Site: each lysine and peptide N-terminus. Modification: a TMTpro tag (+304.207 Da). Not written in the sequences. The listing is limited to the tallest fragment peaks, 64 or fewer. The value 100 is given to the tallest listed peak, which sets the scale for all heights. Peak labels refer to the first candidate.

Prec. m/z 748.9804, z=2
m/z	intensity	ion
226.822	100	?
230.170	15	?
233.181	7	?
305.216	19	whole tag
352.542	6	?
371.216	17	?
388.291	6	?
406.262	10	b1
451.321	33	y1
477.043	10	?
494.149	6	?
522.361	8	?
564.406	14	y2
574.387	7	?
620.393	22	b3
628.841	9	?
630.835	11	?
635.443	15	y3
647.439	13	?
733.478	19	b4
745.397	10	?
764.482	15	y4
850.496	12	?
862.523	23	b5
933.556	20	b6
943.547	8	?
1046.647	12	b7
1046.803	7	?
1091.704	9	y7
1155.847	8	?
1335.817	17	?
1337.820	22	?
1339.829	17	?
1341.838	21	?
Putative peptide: TTLIEALK [confident, 99%]
Modified residues: only the fixed ones; Chemical formula: C56[13C]14H123N11[15N]4O19; Calculated monoisotopic mass: 1495.9471 Da; Mass error: -0.6 ppm; Intensity explained: 38%; Cleavages seen: 6 of 7; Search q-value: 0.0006; Source protein: NadR/Ttd14 AAA domain-containing protein (Bd2390, Q6MKJ8); Residues: 18-25; Organism: Bdellovibrio bacteriovorus; Order not shown by the fragments: T2-L3

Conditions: The sample originates from Bdellovibrio bacteriovorus HD100. Recorded for this sample: strain: HD100 and K-12 MG1655; material: cell pellet; genotype: wild type; medium: Ca/HEPES buffer. Proteolysis was carried out with trypsin. Measurements were performed with Orbitrap Fusion Lumos as the instrument.